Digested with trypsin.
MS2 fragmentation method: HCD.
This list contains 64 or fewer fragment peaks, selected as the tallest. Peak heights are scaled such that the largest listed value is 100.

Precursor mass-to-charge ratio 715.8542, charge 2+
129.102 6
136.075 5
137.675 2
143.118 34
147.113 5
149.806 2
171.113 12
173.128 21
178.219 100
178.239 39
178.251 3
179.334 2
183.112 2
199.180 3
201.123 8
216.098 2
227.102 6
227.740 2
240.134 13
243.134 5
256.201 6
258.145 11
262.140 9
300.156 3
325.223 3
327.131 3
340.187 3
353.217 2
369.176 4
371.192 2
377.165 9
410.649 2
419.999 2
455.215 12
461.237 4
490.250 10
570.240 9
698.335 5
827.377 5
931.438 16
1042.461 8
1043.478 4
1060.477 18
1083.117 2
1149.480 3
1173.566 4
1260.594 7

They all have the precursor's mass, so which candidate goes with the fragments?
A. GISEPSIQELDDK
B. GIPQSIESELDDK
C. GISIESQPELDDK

Answer: C (GISIESQPELDDK).

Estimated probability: 0.99
Assigned peaks:
- y_1, 147.11
- y_2, 262.14
- y_3, 377.17
- y_4, 490.25
- y_8, 931.44
- y_9, 1060.48
- y_10, 1173.57
- y_11, 1260.59
- b_2, 171.11
- b_3, 258.15
- y_1-H2O, 129.10
- y_7-NH3, 827.38
- y_9-H2O, 1042.46
- b_3-H2O, 240.13
- b_4-H2O, 353.22
- b_7-NH3, 698.34
- a_2, 143.12
- internal-PEL, 340.19
- internal-PELD, 455.22
- internal-PELDD, 570.24